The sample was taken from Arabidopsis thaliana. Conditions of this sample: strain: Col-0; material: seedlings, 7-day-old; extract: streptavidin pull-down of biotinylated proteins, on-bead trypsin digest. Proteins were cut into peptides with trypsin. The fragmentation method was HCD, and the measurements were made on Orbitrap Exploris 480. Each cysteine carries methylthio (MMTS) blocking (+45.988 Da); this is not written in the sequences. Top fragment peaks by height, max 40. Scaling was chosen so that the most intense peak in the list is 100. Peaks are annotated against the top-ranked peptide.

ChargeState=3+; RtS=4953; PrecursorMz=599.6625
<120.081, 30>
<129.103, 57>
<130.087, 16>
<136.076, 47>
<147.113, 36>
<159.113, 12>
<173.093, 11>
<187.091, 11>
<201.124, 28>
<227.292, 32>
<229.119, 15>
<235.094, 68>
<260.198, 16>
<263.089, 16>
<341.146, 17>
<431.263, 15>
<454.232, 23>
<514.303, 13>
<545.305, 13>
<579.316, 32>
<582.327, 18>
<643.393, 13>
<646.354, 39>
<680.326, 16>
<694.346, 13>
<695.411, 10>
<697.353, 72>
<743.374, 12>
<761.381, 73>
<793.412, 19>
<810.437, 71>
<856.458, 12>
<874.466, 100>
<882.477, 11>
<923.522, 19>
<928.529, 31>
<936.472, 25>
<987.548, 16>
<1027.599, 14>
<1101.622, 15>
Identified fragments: y1 +K (147.11); y2 +L (260.20); y4 +GN (431.26); y5 +N (545.31); y6 +T (646.35); y7 +D (761.38); y8 +L (874.47); y9 +L (987.55); b2 +DL (229.12); b6 (697.35); b7 +L (810.44); b8 +L (923.52); y1-H2O (129.10); y1-NH3 (130.09); y7-H2O (743.37); y8-H2O (856.46); b6-NH3 (680.33); b7-NH3 (793.41); a2 (201.12); int. PEN (341.15); int. PENL (454.23)
Peptide candidates: {"DLKPENLLLDTNGNLK": "90%", "DLKPENLLLDSQGNLK": "10%"}
Theoretical neutral mass: 1795.9680 Da | Precursor mass error: -1.3 ppm | Share of listed intensity explained: 62% | Backbone bonds with an ion: 10 of 15 | Measured neutral mass: 1795.966 Da | Order not fixed by the main ion series: D1-L2, K3-N6, G13-N14